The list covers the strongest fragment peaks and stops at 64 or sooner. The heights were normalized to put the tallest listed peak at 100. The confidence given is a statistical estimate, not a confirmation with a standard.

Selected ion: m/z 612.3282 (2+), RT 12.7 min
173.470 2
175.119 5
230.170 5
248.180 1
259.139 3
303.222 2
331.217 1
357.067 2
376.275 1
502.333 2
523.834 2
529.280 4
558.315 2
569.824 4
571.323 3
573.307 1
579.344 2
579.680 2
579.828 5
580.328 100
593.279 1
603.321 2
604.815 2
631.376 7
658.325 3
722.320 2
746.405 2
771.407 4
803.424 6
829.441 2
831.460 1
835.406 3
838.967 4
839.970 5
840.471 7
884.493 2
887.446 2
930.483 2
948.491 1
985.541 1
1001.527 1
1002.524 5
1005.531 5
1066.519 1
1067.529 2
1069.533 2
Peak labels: y1 at 175.119, y4 at 502.333, y5 at 631.376, y6 at 746.405, b1 at 331.217, b3 at 593.279, b4 at 722.320, b5 at 835.406, b6 at 948.491, y2-NH3 at 259.139, y7-CH4SO at 829.441, b3-CH4SO at 529.280, b4-CH4SO at 658.325, b5-CH4SO at 771.407, b6-CH4SO at 884.493, b6-H2O at 930.483, b7-CH4SO at 985.541, a1 at 303.222, prec-CH4SO(2+) at 580.328, prec-H2O(2+) at 603.321, tag ion at 230.170
Putative peptide: [+229.1629]-TM[+15.9949]DEIITR (90%)
Mods: a TMT 6/10/11-plex tag on the N-terminus and oxidation on M2; Elemental formula: C48[13C]4H91N12[15N]O18S; Calculated monoisotopic mass: 1222.6430 Da; Error: -1.0 ppm; Intensity explained: 68%; Bond coverage: 7 of 7; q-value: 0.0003; Protein's organism: Chaetomium thermophilum; Precursor neutral mass: 1222.642 Da; Order not shown by the fragments: none

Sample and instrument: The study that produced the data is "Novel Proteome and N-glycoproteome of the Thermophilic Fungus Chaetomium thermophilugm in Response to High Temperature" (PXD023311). Sample: Thermochaetoides thermophila. Sample details: strain: CGMCC 3.17990; material: mycelium; medium: CCM medium; time: 3 days growth; temperature: 30, 50 and 55 °C mixed in one TMT set; fraction: 13. Digestion was done with trypsin. For these measurements the instrument was Q Exactive Plus and fragmentation was done by HCD.